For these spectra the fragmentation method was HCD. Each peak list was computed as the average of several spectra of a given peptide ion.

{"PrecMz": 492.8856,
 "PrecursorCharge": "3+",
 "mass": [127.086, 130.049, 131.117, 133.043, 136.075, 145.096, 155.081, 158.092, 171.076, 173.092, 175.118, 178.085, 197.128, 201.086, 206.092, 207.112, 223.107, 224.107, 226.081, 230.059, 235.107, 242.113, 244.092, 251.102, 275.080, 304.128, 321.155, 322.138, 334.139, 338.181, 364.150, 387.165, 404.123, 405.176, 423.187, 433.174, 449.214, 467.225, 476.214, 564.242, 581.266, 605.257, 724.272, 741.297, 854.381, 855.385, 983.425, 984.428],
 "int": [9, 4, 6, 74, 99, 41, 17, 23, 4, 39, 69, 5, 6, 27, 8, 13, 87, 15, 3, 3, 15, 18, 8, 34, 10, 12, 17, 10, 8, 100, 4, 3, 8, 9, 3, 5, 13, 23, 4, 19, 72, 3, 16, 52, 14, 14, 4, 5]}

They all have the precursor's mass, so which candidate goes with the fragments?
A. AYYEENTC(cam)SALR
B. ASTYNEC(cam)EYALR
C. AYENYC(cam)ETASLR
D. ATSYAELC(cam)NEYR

D fits best. Matched b and y ions stand at 2 for A, 2 for B, 3 for C and 9 for D.

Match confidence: confident, 99%
What each peak is: 133.04 is immonium C(cam), 136.08 is immonium Y, 145.10 is a2, 155.08 is b2-H2O, 158.09 is y1-NH3, 173.09 is b2, 175.12 is y1, 201.09 is internal AE, 207.11 is internal YA-CO, 223.11 is internal SY-CO, 224.11 is internal SY-CO isotope, 226.08 is internal NE-H2O, 235.11 is internal YA, 242.11 is b3-H2O, 244.09 is internal NE, 251.10 is internal SY, 275.08 is internal C(cam)N, 304.13 is internal SYA-H2O, 321.16 is y2-NH3, 322.14 is internal SYA, 338.18 is y2, 364.15 is internal YAE, 404.12 is internal C(cam)NE, 405.18 is b4-H2O, 423.19 is b4, 449.21 is y3-H2O, 467.23 is y3, 476.21 is b5-H2O, 564.24 is y4-NH3, 581.27 is y4, 605.26 is b6-H2O, 724.27 is y5-NH3, 741.30 is y5, 854.38 is y6, 855.39 is y6 isotope, 983.43 is y7